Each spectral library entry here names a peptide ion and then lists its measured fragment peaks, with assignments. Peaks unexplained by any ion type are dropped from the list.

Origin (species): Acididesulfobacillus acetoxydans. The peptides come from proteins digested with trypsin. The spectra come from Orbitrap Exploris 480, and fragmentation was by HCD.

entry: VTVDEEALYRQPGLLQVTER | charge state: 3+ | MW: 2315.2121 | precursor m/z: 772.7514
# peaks
mz=101.072 | int=72 | id=imm(Q)
mz=136.077 | int=235 | id=imm(Y)
mz=173.130 | int=432 | id=a_2
mz=175.120 | int=170 | id=y_1
mz=183.114 | int=132 | id=b_2-H2O
mz=201.124 | int=343 | id=b_2
mz=228.135 | int=82 | id=internal QV
mz=282.182 | int=124 | id=b_3-H2O
mz=632.340 | int=144 | id=y_5
mz=648.876 | int=78 | id=y_11^2
mz=649.379 | int=99 | id=y_11^2 iso1
mz=730.407 | int=226 | id=y_12^2
mz=786.951 | int=197 | id=y_13^2
mz=822.473 | int=428 | id=y_14^2
mz=886.992 | int=314 | id=y_15^2
mz=887.497 | int=390 | id=y_15^2 iso1
mz=951.512 | int=394 | id=y_16^2
mz=1009.028 | int=999 | id=y_17^2
mz=1012.584 | int=149 | id=y_9
mz=1050.046 | int=98 | id=y_18-NH3^2
mz=1058.568 | int=907 | id=y_18^2
mz=1100.083 | int=69 | id=y_19-H2O^2
mz=1109.088 | int=386 | id=y_19^2
//
Conf.: almost certain, 99%

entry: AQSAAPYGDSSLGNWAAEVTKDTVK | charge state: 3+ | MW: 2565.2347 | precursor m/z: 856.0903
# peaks
mz=101.072 | int=79 | id=imm(Q)
mz=129.103 | int=101 | id=y_1-H2O
mz=147.114 | int=51 | id=y_1
mz=159.077 | int=71 | id=internal SA
mz=159.093 | int=51 | id=imm(W)
mz=183.078 | int=151 | id=b_2-NH3
mz=200.104 | int=345 | id=b_2
mz=230.114 | int=117 | id=internal SAA
mz=269.126 | int=137 | id=b_3-H2O
mz=287.137 | int=144 | id=b_3
mz=340.163 | int=212 | id=b_4-H2O
mz=341.147 | int=87 | id=b_4-NH3
mz=347.231 | int=71 | id=y_3
mz=358.174 | int=118 | id=b_4
mz=401.218 | int=55 | id=a_5
mz=411.200 | int=106 | id=b_5-H2O
mz=429.210 | int=142 | id=b_5
mz=462.257 | int=61 | id=y_4
mz=691.402 | int=97 | id=y_6
mz=790.471 | int=78 | id=y_7
mz=853.445 | int=58 | id=y_16^2
mz=853.951 | int=69 | id=y_16^2 iso1
mz=919.512 | int=60 | id=y_8
mz=939.472 | int=150 | id=y_18^2
mz=990.553 | int=143 | id=y_9
mz=1060.525 | int=92 | id=y_20-H2O^2
mz=1061.025 | int=136 | id=y_20-NH3^2
mz=1069.536 | int=999 | id=y_20^2
mz=1105.054 | int=170 | id=y_21^2
mz=1105.557 | int=266 | id=y_21^2 iso1
mz=1140.569 | int=58 | id=y_22^2
mz=1184.083 | int=169 | id=y_23^2
mz=1247.672 | int=63 | id=y_11
mz=1418.736 | int=142 | id=y_13
//
Conf.: almost certain, 99%

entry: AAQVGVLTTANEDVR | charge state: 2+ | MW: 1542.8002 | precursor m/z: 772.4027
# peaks
mz=101.072 | int=409 | id=imm(Q)
mz=143.083 | int=133 | id=b_2
mz=175.121 | int=123 | id=y_1
mz=271.141 | int=517 | id=b_3
mz=274.189 | int=262 | id=y_2
mz=370.209 | int=84 | id=b_4
mz=427.236 | int=199 | id=b_5
mz=526.303 | int=190 | id=b_6
mz=632.308 | int=103 | id=y_5
mz=703.350 | int=190 | id=y_6
mz=804.387 | int=290 | id=y_7
mz=905.435 | int=636 | id=y_8
mz=1018.521 | int=829 | id=y_9
mz=1117.584 | int=269 | id=y_10
mz=1174.609 | int=999 | id=y_11
mz=1273.694 | int=317 | id=y_12
//
Conf.: highly likely, 90%